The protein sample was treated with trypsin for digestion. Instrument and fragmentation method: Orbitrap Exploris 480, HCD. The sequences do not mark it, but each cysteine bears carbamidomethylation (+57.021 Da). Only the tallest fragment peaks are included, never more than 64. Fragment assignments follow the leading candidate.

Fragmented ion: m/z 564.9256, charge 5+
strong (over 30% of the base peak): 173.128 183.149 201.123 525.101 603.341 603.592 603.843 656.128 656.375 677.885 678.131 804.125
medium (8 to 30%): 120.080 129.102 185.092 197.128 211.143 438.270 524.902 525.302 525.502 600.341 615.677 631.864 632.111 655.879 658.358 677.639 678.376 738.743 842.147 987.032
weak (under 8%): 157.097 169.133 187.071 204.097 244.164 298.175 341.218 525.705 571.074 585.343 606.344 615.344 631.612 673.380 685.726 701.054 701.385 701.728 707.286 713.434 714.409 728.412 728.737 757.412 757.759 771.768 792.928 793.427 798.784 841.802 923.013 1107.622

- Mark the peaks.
  244.164	y2 +PK
341.218	y3 +P
438.270	y4 +P
585.343	y5 +F
713.434	y6 +K
606.344	y11++
615.344	y16+++
987.032	y17++ +E
658.358	y17+++
701.054	y18+++ +K
1107.622	y19++ +L
738.743	y19+++
771.768	y20+++ +V
804.125	y21+++ +P
841.802	y22+++ +L
524.902	y23^5 +P
201.123	b2 +IS
298.175	b3 +P
129.102	y1-H2O
173.128	a2
120.080	immonium F
525.101	y23^5 M+1
525.302	y23^5 M+2
525.502	y23^5 M+3
615.677	y16+++ M+1
701.385	y18+++ M+1

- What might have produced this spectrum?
  ISPLPVLKEIFRTDGEQALKFPPPK (confidence 99%)